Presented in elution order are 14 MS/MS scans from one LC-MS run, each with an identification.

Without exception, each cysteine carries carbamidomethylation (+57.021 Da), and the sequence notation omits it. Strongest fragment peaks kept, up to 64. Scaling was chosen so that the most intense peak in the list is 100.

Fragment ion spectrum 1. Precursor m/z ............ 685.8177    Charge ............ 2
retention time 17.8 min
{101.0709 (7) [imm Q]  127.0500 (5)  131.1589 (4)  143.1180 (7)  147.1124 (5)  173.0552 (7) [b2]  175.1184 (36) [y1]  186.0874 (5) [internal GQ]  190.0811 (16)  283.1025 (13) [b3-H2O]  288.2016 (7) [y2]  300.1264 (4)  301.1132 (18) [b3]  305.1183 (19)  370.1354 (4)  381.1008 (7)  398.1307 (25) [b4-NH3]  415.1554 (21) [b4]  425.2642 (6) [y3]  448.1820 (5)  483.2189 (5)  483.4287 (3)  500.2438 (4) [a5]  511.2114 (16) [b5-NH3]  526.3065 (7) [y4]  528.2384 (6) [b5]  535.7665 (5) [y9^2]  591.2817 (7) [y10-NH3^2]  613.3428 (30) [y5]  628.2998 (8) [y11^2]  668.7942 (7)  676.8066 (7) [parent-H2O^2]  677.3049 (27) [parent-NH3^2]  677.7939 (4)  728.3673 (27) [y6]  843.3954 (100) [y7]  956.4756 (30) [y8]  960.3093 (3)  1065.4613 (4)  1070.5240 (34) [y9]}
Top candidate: N(deam)GQNIDDSTHIR
Match confidence: 0.99
Chemical formula: C54H87N19O23
Backbone bonds with an ion: 11 of 11
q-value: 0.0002
Protein match: non-specific serine/threonine protein kinase (PSYICH_LOCUS4557, A0A9P0CR31)
Residues: 7342-7353
Protein's organism: Psylliodes chrysocephalus

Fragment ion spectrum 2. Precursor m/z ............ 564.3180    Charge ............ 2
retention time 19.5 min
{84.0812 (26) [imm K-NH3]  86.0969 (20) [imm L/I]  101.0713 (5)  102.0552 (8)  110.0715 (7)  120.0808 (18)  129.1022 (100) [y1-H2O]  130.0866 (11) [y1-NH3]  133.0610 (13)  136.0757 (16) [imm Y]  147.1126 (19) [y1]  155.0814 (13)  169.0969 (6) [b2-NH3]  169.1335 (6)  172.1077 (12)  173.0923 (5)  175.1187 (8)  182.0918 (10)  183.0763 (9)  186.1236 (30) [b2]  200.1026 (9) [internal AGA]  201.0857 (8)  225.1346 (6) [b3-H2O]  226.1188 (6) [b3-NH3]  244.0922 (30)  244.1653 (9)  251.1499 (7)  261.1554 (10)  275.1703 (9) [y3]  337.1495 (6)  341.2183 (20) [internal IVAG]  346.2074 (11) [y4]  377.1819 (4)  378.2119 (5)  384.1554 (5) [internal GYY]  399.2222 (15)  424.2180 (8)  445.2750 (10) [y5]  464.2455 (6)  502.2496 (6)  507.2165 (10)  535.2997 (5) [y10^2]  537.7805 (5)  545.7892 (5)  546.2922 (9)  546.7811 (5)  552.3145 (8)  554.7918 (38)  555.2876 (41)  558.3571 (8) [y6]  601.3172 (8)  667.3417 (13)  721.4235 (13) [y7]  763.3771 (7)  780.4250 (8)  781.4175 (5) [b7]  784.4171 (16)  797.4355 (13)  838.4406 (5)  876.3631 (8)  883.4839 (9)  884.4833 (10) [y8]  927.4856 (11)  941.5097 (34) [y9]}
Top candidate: GKGYYIVAGAK as its M+1 isotope
Match confidence: 0.99
Chemical formula: C53H83N13O14
Backbone bonds with an ion: 9 of 10
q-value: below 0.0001
Protein match: Sarcosine dehydrogenase (PSYICH_LOCUS4877, A0A9P0GBV2)
Residues: 607-617
Protein's organism: Psylliodes chrysocephalus

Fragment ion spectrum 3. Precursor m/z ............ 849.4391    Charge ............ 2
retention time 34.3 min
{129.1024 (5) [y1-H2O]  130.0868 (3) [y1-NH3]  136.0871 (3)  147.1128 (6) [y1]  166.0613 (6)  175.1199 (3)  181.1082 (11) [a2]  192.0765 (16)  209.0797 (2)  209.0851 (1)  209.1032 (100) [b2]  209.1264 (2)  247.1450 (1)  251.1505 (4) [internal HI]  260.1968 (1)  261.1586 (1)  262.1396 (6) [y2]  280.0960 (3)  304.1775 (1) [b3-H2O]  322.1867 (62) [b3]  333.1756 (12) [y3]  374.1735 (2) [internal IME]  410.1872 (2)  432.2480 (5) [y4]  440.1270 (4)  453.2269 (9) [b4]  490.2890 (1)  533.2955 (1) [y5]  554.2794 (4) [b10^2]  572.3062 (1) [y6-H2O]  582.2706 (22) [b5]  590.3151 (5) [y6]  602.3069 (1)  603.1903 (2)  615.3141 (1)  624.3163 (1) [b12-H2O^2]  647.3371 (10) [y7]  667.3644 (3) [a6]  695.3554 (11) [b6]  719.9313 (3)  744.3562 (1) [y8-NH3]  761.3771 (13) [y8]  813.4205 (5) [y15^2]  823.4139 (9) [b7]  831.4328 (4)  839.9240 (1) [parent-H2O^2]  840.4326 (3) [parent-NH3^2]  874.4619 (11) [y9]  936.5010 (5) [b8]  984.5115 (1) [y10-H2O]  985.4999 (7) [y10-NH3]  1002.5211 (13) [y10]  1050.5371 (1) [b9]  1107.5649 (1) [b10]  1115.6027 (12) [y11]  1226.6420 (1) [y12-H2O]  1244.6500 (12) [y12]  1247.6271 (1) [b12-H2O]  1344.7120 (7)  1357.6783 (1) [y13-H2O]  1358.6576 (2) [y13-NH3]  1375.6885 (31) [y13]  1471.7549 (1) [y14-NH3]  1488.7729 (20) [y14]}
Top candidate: AHIMEIQLNGGTVADK as its M+1 isotope
Match confidence: 0.99
Chemical formula: C72H121N21O24S
Backbone bonds with an ion: 15 of 15
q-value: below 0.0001
Protein match: 60S ribosomal protein L3 (PSYICH_LOCUS1851, A0A9P0CJ05)
Residues: 126-141
Protein's organism: Psylliodes chrysocephalus

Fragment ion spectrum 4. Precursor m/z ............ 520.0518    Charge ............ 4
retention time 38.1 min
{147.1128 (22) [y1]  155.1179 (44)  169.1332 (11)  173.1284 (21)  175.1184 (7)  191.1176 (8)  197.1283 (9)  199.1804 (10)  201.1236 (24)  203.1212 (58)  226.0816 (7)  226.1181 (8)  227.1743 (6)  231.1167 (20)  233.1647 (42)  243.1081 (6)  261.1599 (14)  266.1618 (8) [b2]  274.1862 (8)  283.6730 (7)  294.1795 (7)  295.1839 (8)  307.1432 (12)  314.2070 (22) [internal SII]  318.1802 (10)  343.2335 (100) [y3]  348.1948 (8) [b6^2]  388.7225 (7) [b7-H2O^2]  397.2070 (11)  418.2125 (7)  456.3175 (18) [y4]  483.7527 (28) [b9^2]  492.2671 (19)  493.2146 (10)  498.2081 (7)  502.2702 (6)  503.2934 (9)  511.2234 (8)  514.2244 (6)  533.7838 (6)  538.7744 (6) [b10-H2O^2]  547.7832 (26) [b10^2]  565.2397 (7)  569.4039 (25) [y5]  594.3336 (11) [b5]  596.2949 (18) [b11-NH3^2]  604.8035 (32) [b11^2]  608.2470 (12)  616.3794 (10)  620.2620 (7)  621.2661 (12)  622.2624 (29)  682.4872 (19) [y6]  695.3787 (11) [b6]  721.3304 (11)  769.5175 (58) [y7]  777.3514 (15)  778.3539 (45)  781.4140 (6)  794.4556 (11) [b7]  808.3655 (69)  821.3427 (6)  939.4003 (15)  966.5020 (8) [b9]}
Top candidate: KHTQVTVGDQNVSIIIPVK as its M+1 isotope
Match confidence: 0.99
Chemical formula: C92H158N26O28
Backbone bonds with an ion: 13 of 18
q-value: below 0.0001
Protein match: Regucalcin (PSYICH_LOCUS8466, A0A9P0CXQ7)
Residues: 46-64
Protein's organism: Psylliodes chrysocephalus

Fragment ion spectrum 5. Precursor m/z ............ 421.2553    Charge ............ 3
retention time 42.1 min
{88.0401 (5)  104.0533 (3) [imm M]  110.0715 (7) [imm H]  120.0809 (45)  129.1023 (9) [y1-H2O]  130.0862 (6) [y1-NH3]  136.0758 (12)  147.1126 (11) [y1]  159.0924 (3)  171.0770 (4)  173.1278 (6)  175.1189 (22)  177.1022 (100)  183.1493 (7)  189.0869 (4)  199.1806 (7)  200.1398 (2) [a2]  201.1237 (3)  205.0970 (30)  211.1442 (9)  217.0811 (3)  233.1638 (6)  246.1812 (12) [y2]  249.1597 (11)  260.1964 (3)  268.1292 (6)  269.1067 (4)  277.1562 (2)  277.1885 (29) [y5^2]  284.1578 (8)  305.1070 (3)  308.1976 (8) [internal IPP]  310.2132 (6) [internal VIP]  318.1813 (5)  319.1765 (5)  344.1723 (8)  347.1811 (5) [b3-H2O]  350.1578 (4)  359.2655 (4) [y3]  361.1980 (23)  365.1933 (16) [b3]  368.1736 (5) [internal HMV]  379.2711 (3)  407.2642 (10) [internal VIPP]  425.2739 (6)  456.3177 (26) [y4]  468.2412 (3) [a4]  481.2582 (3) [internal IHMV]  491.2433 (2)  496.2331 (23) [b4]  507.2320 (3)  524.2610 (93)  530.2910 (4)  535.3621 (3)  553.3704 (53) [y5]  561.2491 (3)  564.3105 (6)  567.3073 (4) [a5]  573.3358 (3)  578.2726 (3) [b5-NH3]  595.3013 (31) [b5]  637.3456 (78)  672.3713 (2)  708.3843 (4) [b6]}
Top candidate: NIHMVIPPIVK as its M+1 isotope
Match confidence: 0.99
Chemical formula: C59H101N15O13S
Backbone bonds with an ion: 8 of 10
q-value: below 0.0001
Protein match: Ig-like domain-containing protein (PSYICH_LOCUS12261, A0A9P0GDE6)
Residues: 137-147
Protein's organism: Psylliodes chrysocephalus

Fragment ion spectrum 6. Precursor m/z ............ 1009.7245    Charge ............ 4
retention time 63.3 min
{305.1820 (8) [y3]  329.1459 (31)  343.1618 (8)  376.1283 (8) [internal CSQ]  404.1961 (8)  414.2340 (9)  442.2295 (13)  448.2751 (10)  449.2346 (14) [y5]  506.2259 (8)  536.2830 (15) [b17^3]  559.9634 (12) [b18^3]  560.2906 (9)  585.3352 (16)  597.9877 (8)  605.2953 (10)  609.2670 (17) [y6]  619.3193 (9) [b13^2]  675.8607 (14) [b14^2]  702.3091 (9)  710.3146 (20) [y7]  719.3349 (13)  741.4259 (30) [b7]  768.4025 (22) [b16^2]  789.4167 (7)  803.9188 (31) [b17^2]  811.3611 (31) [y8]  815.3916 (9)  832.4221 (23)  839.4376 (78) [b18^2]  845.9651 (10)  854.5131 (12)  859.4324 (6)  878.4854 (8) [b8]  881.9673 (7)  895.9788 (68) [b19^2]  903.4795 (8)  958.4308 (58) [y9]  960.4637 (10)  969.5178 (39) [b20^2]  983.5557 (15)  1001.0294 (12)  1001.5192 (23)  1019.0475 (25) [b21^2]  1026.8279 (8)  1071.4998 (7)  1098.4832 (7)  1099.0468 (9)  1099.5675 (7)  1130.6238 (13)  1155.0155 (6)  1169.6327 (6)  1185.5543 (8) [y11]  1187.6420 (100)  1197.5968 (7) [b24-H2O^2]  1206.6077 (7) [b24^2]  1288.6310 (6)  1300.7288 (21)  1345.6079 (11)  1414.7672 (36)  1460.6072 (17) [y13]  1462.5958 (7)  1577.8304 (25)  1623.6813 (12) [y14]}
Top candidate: RGDSVLIHSGTGGIGQAAIFVCSQYDCNIFTTCGSASK as its M+1 isotope
Match confidence: 0.95
Chemical formula: C170H268N50O58S3
Backbone bonds with an ion: 19 of 37
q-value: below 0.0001
Protein match: Uncharacterized protein (PSYICH_LOCUS4384, A0A9P0CR35)
Residues: 1462-1499
Protein's organism: Psylliodes chrysocephalus

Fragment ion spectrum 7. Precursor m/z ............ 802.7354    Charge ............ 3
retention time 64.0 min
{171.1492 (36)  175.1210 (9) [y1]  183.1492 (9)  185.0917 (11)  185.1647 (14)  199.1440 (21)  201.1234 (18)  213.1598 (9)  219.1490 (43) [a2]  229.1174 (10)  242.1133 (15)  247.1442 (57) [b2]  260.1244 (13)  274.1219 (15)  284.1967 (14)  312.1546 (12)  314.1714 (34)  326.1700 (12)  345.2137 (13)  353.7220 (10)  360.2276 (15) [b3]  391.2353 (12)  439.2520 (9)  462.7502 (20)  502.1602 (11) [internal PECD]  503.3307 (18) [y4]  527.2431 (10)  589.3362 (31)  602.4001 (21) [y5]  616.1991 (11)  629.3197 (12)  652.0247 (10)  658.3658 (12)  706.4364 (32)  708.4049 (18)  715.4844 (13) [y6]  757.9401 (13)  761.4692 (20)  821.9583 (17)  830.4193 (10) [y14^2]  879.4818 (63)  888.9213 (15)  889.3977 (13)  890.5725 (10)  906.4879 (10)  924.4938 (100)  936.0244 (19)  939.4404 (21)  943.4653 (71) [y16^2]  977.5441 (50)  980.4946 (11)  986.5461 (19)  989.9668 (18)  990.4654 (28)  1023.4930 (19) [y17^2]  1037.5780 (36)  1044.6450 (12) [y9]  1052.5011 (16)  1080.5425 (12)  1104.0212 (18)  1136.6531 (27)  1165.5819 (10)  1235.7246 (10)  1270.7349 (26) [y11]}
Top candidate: FVLCPECDNPETDLIVSLKR as its M+1 isotope
Match confidence: 0.99
Chemical formula: C104H169N27O34S2
Backbone bonds with an ion: 10 of 19
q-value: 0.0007
Protein match: Eukaryotic translation initiation factor 5 (PSYICH_LOCUS3989, A0A9P0G539)
Residues: 96-115
Protein's organism: Psylliodes chrysocephalus

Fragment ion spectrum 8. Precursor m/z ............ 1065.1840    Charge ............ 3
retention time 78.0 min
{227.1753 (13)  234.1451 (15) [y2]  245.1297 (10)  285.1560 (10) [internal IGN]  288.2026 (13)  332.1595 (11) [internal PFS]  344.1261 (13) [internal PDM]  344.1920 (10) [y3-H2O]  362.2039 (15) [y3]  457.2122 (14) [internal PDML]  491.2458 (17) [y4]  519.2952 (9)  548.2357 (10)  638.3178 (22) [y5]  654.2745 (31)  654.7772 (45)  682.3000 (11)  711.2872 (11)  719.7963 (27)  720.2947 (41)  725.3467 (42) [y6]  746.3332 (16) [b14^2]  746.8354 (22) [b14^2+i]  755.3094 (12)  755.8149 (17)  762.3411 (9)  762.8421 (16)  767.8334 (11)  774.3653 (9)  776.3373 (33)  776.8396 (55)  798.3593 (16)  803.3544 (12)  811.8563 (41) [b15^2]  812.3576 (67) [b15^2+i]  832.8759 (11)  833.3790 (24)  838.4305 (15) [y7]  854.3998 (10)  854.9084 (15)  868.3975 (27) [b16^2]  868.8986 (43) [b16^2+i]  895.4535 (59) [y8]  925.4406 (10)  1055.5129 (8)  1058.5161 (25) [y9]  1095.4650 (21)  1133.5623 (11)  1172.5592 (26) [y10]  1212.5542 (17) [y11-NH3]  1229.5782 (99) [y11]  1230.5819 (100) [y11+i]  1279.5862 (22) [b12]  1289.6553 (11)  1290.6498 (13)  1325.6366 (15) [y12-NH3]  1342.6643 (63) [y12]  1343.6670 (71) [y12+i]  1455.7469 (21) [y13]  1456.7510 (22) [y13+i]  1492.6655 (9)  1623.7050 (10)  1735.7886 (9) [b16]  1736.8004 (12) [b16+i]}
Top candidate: IAPFSGPGHWNDPDMLIIGNYGLSFEQSK as its M+3 isotope
Match confidence: 0.99
Chemical formula: C146H212N36O43S
Backbone bonds with an ion: 15 of 28
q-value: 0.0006
Protein match: Alpha-galactosidase (PSYICH_LOCUS485, A0A9P0G5B0)
Residues: 244-272
Protein's organism: Psylliodes chrysocephalus

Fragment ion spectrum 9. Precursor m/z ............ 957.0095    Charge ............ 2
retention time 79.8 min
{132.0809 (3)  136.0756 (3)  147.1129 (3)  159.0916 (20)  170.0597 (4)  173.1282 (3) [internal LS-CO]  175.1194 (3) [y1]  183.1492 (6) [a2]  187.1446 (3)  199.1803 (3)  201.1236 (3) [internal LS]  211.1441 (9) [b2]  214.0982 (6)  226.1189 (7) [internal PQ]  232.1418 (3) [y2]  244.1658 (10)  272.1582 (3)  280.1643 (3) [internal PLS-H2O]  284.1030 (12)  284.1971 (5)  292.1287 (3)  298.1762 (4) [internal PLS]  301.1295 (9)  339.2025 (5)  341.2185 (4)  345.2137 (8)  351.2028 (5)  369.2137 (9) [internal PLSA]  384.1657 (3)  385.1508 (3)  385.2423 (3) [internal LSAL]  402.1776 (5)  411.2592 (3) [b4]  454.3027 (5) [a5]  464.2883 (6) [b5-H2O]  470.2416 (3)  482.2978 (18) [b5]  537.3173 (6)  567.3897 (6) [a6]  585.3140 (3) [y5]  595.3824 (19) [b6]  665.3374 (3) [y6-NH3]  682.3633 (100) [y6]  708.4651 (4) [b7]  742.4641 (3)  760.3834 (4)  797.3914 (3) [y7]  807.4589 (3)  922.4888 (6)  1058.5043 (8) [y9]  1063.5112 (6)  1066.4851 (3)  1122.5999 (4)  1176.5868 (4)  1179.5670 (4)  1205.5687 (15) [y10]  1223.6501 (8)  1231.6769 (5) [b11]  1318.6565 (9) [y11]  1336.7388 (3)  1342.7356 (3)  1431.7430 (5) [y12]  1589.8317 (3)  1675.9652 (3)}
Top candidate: IPLSALIFNFDPPQQGR
Match confidence: 0.90
Chemical formula: C89H137N23O24
Backbone bonds with an ion: 11 of 16
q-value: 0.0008
Protein match: Peptidase M3A/M3B catalytic domain-containing protein (PSYICH_LOCUS12174, A0A9P0CY59)
Residues: 479-495
Protein's organism: Psylliodes chrysocephalus

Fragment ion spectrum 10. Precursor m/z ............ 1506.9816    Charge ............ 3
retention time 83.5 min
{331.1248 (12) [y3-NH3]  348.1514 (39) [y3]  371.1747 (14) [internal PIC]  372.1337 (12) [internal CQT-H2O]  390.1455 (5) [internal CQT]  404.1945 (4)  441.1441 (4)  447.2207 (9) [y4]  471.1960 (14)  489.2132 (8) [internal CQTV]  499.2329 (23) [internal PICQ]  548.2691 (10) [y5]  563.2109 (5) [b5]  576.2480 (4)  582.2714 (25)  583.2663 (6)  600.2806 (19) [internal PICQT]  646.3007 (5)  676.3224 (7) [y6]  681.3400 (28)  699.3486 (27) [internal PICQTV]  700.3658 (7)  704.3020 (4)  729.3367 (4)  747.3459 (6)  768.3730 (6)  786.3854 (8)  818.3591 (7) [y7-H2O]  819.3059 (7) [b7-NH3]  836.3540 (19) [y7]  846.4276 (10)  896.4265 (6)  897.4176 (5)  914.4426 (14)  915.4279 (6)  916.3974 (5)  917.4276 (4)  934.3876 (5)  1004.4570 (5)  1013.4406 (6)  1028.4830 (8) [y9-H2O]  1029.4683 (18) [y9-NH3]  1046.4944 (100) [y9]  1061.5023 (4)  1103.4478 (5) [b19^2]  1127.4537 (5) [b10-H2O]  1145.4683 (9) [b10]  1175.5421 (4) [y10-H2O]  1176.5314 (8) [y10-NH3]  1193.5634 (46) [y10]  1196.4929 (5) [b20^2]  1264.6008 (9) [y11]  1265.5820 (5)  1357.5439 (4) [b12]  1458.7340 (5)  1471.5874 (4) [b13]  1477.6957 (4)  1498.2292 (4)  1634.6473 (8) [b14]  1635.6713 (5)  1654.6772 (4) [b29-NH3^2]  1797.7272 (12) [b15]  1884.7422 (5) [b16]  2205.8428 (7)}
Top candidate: DGNEFCIATHPDNYYSTGYWTATDCNSLAFPICQTVSQN as its M+1 isotope
Match confidence: 0.85
Could also be: DGNEFCIATHPDNYYSTGYWTATDCN(deam)SLAFPICQTVSQN [0.05]
Deamidation and a 13C precursor both add about 1 Da.
Chemical formula: C195H277N51O68S3
Backbone bonds with an ion: 17 of 38
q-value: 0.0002
Protein match: C-type lectin domain-containing protein (PSYICH_LOCUS7858, A0A9P0CV04)
Residues: 124-162
Protein's organism: Psylliodes chrysocephalus

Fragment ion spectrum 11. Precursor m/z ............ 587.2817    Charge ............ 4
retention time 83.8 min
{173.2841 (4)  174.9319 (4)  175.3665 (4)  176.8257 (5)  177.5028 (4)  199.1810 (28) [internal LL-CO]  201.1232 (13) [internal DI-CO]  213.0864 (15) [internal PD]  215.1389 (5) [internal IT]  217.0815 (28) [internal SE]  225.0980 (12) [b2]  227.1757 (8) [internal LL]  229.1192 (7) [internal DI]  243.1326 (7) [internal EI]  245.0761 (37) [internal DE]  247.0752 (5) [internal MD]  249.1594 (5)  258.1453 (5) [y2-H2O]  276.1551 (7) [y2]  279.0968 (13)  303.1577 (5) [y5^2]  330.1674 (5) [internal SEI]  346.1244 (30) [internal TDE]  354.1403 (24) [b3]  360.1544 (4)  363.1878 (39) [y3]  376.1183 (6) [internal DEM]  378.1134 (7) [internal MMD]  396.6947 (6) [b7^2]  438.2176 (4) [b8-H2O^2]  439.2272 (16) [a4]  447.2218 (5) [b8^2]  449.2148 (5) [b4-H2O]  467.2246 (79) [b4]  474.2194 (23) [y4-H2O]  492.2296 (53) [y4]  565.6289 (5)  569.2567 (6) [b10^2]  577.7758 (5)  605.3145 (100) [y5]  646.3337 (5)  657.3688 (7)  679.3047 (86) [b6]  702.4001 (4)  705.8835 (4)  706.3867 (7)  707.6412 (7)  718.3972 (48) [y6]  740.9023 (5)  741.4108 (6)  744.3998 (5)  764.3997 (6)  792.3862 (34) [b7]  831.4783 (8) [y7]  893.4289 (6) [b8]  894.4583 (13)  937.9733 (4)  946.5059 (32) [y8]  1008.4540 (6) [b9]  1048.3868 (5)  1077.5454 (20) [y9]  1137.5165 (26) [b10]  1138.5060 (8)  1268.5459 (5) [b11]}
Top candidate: HSEIPDITDEMMDLLIESEK as its M+1 isotope
Match confidence: 0.99
Chemical formula: C99H161N23O38S2
Backbone bonds with an ion: 16 of 19
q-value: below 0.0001
Protein match: Thioredoxin domain-containing protein (PSYICH_LOCUS13822, A0A9P0DBS1)
Residues: 568-587
Protein's organism: Psylliodes chrysocephalus

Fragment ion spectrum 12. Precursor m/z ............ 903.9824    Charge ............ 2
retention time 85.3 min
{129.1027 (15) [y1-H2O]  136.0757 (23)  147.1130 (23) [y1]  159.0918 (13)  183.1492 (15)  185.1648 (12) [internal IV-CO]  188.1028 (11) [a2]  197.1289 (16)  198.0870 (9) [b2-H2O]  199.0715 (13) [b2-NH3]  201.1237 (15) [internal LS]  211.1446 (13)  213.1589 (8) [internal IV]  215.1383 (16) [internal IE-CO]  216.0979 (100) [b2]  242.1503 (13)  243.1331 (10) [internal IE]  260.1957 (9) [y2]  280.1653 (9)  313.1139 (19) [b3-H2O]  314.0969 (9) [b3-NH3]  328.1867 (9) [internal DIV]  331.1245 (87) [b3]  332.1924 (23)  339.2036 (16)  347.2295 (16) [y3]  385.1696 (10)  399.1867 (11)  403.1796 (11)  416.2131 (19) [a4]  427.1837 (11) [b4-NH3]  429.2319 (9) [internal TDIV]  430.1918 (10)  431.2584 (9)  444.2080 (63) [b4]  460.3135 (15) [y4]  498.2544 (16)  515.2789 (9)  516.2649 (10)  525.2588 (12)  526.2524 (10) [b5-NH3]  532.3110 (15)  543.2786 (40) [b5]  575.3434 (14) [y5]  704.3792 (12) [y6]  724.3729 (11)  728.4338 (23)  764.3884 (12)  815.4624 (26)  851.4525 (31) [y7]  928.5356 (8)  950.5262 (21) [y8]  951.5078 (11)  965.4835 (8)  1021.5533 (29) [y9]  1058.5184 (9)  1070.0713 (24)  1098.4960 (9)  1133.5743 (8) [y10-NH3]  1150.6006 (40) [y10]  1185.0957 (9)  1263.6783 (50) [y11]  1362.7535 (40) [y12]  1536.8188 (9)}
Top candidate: NTDIVIEAVFEDLSIK as its M+1 isotope
Match confidence: 0.99
Chemical formula: C81H132N18O28
Backbone bonds with an ion: 14 of 15
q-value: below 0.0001
Protein match: Trifunctional enzyme subunit alpha, mitochondrial (PSYICH_LOCUS4018, A0A9P0CMP8)
Residues: 435-450
Protein's organism: Psylliodes chrysocephalus

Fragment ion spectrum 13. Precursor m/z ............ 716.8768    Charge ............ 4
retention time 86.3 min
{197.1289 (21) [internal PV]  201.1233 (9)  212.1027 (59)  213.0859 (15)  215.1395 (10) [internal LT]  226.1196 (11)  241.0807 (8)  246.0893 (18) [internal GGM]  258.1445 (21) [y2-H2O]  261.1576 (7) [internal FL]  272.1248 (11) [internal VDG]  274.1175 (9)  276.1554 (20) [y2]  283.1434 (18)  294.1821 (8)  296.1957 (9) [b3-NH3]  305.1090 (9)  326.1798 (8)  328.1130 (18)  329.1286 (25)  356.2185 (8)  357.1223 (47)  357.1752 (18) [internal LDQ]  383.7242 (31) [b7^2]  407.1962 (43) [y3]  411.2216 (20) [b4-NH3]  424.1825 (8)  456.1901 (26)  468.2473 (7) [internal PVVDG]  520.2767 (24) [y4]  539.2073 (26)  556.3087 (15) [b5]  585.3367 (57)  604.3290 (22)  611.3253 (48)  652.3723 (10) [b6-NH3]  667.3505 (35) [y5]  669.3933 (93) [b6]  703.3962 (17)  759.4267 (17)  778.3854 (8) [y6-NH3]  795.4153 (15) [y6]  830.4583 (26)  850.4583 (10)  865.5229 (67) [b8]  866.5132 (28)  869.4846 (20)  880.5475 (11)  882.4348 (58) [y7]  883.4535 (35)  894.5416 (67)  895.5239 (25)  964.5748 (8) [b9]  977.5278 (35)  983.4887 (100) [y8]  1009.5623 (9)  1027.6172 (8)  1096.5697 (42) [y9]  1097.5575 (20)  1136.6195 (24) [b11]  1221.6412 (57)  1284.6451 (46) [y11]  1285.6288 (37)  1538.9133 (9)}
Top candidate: AKLDQIPVVDGVGGMVGMLTSQFLMEK as its M+1 isotope
Match confidence: 0.99
Chemical formula: C126H211N31O38S3
Backbone bonds with an ion: 15 of 26
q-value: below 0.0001
Protein match: Cystathionine beta-synthase (PSYICH_LOCUS10990, A0A9P0D205)
Residues: 430-456
Protein's organism: Psylliodes chrysocephalus

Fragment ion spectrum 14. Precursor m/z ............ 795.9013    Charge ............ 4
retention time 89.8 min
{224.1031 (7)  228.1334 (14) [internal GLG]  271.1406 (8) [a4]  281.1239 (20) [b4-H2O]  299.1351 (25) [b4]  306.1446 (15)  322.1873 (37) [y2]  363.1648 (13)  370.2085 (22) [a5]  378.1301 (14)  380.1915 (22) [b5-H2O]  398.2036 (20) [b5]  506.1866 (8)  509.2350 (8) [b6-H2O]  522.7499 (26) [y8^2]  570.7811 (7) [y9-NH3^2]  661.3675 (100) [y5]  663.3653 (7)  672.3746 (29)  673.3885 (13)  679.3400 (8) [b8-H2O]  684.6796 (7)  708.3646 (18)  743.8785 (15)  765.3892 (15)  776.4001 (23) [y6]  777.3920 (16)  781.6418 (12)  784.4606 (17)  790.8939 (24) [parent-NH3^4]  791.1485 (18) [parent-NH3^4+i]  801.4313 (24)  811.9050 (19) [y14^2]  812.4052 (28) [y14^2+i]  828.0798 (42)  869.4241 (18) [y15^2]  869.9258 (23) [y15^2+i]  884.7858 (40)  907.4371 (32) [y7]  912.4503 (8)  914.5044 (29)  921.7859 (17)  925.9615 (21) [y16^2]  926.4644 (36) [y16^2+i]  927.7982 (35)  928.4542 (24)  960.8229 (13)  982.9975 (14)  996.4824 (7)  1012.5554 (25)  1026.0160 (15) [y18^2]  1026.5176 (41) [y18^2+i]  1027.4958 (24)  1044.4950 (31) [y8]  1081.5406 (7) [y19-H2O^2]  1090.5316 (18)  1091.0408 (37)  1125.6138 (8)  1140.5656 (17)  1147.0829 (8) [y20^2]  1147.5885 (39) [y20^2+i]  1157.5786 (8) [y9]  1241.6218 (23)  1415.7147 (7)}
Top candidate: GPGSVEGLGMLESILDHAASVIHMDPLEFR as its M+3 isotope
Match confidence: 0.90
Chemical formula: C139H221N37O44S2
Backbone bonds with an ion: 13 of 29
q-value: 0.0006
Protein match: Indole-3-acetaldehyde oxidase (PSYICH_LOCUS9388, A0A9P0D117)
Residues: 915-944
Protein's organism: Psylliodes chrysocephalus

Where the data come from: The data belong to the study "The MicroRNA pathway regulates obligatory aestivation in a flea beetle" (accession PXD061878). Sample organism: Psylliodes chrysocephalus. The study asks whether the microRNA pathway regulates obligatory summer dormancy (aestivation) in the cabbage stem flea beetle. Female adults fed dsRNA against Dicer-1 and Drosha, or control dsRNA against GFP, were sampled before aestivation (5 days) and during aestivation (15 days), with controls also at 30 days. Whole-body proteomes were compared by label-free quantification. Digestion: trypsin. Recorded with HCD fragmentation (instrument: Q Exactive).